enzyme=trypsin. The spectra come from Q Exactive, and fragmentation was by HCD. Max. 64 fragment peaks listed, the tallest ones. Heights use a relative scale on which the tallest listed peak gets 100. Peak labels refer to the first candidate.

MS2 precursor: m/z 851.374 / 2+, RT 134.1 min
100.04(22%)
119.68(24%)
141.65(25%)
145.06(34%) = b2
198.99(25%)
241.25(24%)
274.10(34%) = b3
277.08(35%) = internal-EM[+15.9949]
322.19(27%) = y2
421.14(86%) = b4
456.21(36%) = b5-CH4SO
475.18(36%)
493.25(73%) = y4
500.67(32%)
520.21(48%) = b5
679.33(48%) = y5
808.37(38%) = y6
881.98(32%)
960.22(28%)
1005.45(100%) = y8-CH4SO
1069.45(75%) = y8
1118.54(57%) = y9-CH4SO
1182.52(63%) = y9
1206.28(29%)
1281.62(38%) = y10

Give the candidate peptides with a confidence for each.
SGEM[+15.9949]VINM[+15.9949]EWGNFR
Assignment confidence: near certain

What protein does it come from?
Phosphotransferase (HXK1, Q6X271), residues 295 to 308 (other genes whose proteins hold it: 1).

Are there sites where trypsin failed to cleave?
There are none.